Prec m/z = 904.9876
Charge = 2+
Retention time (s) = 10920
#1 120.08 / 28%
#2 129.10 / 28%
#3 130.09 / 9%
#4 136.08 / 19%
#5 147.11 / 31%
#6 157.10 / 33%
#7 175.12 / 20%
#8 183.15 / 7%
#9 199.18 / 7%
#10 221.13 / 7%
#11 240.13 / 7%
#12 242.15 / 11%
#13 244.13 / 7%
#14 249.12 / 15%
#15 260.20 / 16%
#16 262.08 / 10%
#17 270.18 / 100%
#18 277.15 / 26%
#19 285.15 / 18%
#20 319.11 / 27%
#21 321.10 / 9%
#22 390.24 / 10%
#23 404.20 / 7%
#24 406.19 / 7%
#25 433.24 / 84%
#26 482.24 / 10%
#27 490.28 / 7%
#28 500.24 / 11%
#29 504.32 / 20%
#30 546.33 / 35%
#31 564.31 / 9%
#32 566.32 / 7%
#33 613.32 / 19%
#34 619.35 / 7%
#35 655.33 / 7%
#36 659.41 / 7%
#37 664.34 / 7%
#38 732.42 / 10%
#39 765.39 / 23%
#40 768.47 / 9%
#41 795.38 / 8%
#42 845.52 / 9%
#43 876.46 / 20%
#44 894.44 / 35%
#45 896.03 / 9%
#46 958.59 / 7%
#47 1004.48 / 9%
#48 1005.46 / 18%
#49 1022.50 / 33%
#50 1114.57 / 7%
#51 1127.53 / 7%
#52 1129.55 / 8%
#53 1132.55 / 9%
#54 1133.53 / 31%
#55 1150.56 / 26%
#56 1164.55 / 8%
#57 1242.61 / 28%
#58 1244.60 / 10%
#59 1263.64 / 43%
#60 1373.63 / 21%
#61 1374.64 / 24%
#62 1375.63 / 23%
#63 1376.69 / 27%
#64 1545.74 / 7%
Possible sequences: {"(carb)-LLYLLQQETSSTELK": "90%"}
Mods: carbamylation on the N-terminus | Calculated monoisotopic mass: 1807.9567 Da | Intensity explained: 55% | Backbone bonds with an ion: 12 of 14 | From protein: Armadillo repeat-containing protein 8 (ARMC8, Q8IUR7) | Neutral mass: 1807.961 Da | Stretches of unproven order: T12-E13
Peak labels: a1+ = 129.10 | y1-NH3+ = 130.09 | imm. Y = 136.08 | y1+ = 147.11 | b1+ = 157.10 | internal LQ = 242.15 | y2+ = 260.20 | b2+ = 270.18 | internal LY = 277.15 | internal LYL = 390.24 | b3+ = 433.24 | y4+ = 490.28 | b4+ = 546.33 | b5+ = 659.41 | y6+ = 664.34 | y7+ = 765.39 | y8+ = 894.44 | y9-H2O+ = 1004.48 | y9-NH3+ = 1005.46 | y9+ = 1022.50 | y10-NH3+ = 1133.53 | y10+ = 1150.56 | y11+ = 1263.64

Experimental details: Sample origin: Homo sapiens. Recorded for this sample: run type: fraction series; strain: HEK293; material: cells; dose: 1 mg peptide; fraction: 01. Proteins were proteolysed with trypsin. For these spectra the fragmentation method was HCD.